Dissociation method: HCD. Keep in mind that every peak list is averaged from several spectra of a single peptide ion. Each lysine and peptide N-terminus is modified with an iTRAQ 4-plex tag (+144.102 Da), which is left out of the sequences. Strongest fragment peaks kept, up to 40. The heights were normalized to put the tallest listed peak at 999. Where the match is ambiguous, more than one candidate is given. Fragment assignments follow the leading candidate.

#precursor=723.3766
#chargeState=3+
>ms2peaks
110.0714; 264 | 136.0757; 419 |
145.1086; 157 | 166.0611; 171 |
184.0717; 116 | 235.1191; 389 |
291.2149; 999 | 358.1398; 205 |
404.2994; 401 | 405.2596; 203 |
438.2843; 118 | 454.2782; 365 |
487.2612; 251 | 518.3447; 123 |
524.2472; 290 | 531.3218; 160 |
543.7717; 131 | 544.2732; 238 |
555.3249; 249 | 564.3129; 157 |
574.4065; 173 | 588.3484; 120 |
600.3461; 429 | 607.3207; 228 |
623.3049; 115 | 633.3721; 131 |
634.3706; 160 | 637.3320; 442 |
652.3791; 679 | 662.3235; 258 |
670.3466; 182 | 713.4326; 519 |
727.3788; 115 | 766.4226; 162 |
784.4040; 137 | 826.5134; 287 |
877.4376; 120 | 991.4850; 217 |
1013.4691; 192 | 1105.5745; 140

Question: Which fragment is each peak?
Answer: 291.21 [y1+], 454.28 [y2+], 555.32 [y3+], 652.38 [y4+], 766.42 [y5+], 524.25 [b3+], 637.33 [b4+], 784.40 [b5+], 1013.47 [b7+], 634.37 [y4-H2O+], 136.08 [immonium Y], 145.11 [intact tag]

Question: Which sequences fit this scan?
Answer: TDYIFNDLYLNPTYK
Estimated confidence: 99%

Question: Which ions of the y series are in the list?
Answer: y1, y2, y3, y4 and y5.

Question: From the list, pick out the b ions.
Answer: b3, b4, b5 and b7.